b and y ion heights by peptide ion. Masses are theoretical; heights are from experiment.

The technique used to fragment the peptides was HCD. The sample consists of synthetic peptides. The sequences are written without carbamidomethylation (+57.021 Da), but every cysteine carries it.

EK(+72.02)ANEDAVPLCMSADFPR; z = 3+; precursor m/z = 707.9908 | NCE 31
175.119|100 [y1],
272.172|34 [y2],
330.166|29 [b2],
380.161|2 [b6++],
401.203|42 [b3],
419.240|40 [y3],
534.267|67 [y4],
646.810|6 [y11++],
692.336|98 [y6],
759.316|26 [b6],
823.377|35 [y7],
830.353|76 [b7],
896.903|12 [y16++],
929.421|33 [b8],
996.961|21 [y17++]

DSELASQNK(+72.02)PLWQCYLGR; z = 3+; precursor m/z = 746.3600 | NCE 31
175.119|100 [y1],
203.066|11 [b2],
232.140|29 [y2],
332.109|43 [b3],
345.224|15 [y3],
508.288|15 [y4],
516.230|15 [b5],
523.243|2 [b9++],
571.770|3 [b10++],
817.909|3 [y12++],
845.364|11 [b8],
861.425|3 [y13++],
982.456|1 [y7],
1045.480|4 [b9],
1142.532|1 [b10],
1729.785|1 [b14]

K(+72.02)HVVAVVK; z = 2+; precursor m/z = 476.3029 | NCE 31
147.113|100 [y1],
246.181|48 [y2],
304.182|7 [b5++],
338.182|90 [b2],
345.250|5 [y3],
353.716|4 [b6++],
376.245|45 [y7++],
416.287|17 [y4],
437.251|38 [b3],
515.355|25 [y5],
536.319|15 [b4],
607.356|65 [b5],
614.424|51 [y6],
706.425|65 [b6],
751.482|21 [y7],
805.493|16 [b7]

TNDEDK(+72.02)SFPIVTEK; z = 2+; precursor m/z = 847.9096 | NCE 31
147.113|97 [y1],
216.098|60 [b2],
276.155|45 [y2],
331.125|29 [b3],
377.203|100 [y3],
417.242|1 [y7++],
460.167|16 [b4],
476.271|51 [y4],
505.209|14 [b8++],
560.816|8 [y9++],
618.330|20 [y10++],
686.408|62 [y6],
740.364|3 [y12++],
833.477|70 [y7],
920.509|49 [y8],
1120.625|23 [y9],
1219.548|3 [b10],
1235.652|25 [y10],
1479.721|20 [y12]

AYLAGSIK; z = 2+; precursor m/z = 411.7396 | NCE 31
147.113|68 [y1],
235.108|40 [b2],
260.197|10 [y2],
294.689|1 [y6++],
347.229|30 [y3],
348.192|5 [b3],
404.250|19 [y4],
475.287|60 [y5],
563.282|6 [b6],
588.372|100 [y6],
676.366|1 [b7],
751.435|6 [y7]

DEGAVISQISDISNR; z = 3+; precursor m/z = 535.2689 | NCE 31
175.119|87 [y1],
245.077|18 [b2],
289.162|16 [y2],
302.098|14 [b3],
346.172|9 [y6++],
373.135|31 [b4],
376.194|49 [y3],
472.204|27 [b5],
489.278|39 [y4],
566.801|3 [y10++],
585.288|19 [b6],
604.305|24 [y5],
616.336|3 [y11++],
680.365|6 [y13++],
691.337|100 [y6],
744.886|19 [y14++],
804.421|28 [y7],
913.463|4 [b9],
932.480|8 [y8],
1019.512|17 [y9],
1132.596|1 [y10]

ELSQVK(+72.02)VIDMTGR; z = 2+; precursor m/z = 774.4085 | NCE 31
175.119|29 [y1],
232.140|18 [y2],
243.134|27 [b2],
330.166|11 [b3],
333.188|14 [y3],
379.208|4 [b6++],
458.225|14 [b4],
464.229|38 [y4],
496.266|2 [y8++],
545.800|4 [y9++],
557.293|20 [b5],
579.255|42 [y5],
692.340|70 [y6],
757.409|17 [b6],
791.408|76 [y7],
856.477|1 [b7],
969.562|1 [b8],
991.524|100 [y8],
1090.593|42 [y9],
1215.629|2 [b10],
1218.651|5 [y10],
1305.683|17 [y11]